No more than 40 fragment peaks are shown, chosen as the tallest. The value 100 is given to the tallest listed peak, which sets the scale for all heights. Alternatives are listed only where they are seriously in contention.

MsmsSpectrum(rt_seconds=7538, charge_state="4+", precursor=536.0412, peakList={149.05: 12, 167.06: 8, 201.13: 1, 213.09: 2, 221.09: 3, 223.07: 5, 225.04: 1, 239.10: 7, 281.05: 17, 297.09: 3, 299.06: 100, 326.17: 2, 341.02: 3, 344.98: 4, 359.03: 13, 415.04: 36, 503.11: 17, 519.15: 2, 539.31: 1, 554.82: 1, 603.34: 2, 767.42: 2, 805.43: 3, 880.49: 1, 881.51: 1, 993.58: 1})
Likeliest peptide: KFDVSIDMPDLLDINHLR
ID confidence: high
Competing matches: none close
Mods: none
Matched intensity: 5%
Bond coverage: 7 of 17
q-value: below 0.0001
Fragment ions: 539.31 y4, 554.82 y9^2, 603.34 y10^2, 767.42 y6, 805.43 b7, 880.49 y7, 993.58 y8

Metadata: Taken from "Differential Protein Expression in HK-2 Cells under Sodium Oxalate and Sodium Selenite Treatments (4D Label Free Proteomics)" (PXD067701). Source species: Homo sapiens. Conditions of this sample: strain: HK-2; material: cells. Protease: trypsin. Fragmentation was carried out by HCD, with Q Exactive as the instrument.